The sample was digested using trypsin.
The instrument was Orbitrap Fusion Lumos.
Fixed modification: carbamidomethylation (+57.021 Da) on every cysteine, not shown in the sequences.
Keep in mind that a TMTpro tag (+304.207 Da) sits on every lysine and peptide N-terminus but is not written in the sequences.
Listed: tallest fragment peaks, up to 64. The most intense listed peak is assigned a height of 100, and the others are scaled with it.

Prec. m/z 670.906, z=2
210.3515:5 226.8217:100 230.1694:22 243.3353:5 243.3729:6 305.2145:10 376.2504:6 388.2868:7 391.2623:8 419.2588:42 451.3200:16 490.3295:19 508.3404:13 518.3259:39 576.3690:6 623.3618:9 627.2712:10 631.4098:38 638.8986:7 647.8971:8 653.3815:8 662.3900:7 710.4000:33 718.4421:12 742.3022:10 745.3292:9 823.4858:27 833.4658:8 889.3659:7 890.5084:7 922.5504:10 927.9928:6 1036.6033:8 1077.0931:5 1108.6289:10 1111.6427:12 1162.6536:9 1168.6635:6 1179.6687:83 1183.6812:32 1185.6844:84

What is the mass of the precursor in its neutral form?
Take the m/z, subtract 1.00728, multiply what remains by 2, and you get 1339.797 Da.

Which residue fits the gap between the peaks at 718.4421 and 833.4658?
The two peaks differ by 115.0237; this matches serine (S) with formylation, residue mass 115.0269.

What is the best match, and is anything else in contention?
NVLSS(fo)GK
Confidence: high, 90%
Could also be: none

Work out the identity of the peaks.
419.2588 → b1+
518.3259 → b2+
631.4098 → b3+
710.4000 → y4+
823.4858 → y5+
490.3295 → a2+
451.3200 → y1+
508.3404 → y2+
718.4421 → b4+
305.2145 → cleaved tag
922.5504 → y6+
623.3618 → y3+
833.4658 → b5+
391.2623 → a1+
662.3900 → precursor-NH3++

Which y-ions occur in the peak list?
y1, y2, y3, y4, y5 and y6.

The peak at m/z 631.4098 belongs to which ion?
The signal at m/z 631.4098 corresponds to b3+, namely the first 3 residues (NVL), charge 1+.

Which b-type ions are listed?
b1, b2, b3, b4 and b5.

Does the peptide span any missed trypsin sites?
None were missed.